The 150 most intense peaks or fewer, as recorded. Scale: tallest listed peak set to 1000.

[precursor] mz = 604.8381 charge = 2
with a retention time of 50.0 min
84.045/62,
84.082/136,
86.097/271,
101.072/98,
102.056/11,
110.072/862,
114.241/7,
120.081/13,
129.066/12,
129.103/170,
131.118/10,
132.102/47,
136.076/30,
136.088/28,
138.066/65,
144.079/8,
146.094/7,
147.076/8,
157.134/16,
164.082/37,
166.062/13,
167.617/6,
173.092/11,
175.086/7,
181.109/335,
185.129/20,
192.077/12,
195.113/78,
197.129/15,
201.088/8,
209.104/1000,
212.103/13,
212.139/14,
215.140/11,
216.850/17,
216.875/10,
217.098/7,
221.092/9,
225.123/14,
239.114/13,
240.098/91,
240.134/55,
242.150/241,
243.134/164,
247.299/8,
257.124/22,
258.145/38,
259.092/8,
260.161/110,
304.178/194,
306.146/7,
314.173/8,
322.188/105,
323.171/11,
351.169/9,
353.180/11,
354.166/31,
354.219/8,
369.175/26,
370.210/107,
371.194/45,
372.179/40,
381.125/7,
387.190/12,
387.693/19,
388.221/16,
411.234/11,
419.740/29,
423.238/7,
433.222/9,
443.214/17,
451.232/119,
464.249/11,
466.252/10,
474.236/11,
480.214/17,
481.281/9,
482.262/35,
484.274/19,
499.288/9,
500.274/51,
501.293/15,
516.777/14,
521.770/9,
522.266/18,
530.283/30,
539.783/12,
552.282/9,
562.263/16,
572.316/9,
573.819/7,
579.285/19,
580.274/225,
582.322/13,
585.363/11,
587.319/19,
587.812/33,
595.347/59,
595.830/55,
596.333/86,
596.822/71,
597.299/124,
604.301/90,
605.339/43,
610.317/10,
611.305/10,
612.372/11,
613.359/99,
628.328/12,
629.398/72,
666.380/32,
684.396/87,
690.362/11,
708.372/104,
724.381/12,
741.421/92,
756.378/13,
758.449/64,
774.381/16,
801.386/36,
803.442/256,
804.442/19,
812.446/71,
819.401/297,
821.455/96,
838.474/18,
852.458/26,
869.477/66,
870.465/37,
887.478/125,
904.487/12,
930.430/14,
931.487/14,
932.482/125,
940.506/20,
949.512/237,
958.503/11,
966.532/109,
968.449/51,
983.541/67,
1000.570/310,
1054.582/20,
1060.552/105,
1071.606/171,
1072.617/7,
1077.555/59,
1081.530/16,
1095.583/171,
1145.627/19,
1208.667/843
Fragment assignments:
132.102	y1 +L
260.161	y2 +Q
388.221	y3 +Q
629.398	y5 +KL
758.449	y6 +E
887.478	y7 +E
1000.570	y8 +L
1071.606	y9 +A
209.104	b2 +HA
322.188	b3 +L
451.232	b4 +E
580.274	b5 +E
708.372	b6 +K
821.455	b7 +L
411.234	b7^2
949.512	b8 +Q
242.150	y2-H2O
243.134	y2-NH3
370.210	y3-H2O
371.194	y3-NH3
484.274	y4-NH3
612.372	y5-NH3
741.421	y6-NH3
869.477	y7-H2O
870.465	y7-NH3
983.541	y8-NH3
1054.582	y9-NH3
304.178	b3-H2O
433.222	b4-H2O
562.263	b5-H2O
690.362	b6-H2O
803.442	b7-H2O
932.482	b8-NH3
466.252	b8-H2O^2
1060.552	b9-NH3
530.283	b9-H2O^2
181.109	a2
423.238	a4
552.282	a5
595.830	precursor-H2O^2
1208.667	precursor
157.134	int. AL-CO
185.129	int. AL
240.134	int. EK-H2O
257.124	int. QQ
258.145	int. EK
259.092	int. EE
314.173	int. ALE
354.166	int. LEE-H2O
369.175	int. EEK-H2O
372.179	int. LEE
387.190	int. EEK
443.214	int. ALEE
499.288	int. EKLQ
500.274	int. LEEK
84.045	immonium E-H2O
84.082	immonium K-NH3
86.097	immonium L/I
101.072	immonium Q
102.056	immonium E
110.072	immonium H
804.442	b7-H2O M+1
1072.617	y9 M+1
Peptide candidates:
- HALEEKLQQL, confident
Molecular formula: C53H89N15O17 | Matched intensity: 73% | Bonds covered: 9 of 9 | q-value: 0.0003 | From protein: Pleckstrin homology domain-containing family A member 5 (PLEKHA5, Q9HAU0) | Residues: 650-659 | Observed mass: 1207.662 Da | Residues the ladder does not order: none

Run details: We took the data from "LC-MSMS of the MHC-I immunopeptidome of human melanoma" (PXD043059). Biological source: Homo sapiens. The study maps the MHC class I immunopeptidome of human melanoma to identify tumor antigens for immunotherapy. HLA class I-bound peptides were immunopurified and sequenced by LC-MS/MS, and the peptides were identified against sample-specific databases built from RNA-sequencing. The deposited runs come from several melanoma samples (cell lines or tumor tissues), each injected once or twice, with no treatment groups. The sample: extract: MHC class I immunoprecipitated peptides. The peptides were analyzed without enzymatic digestion. Instrument for these spectra: orbitrap.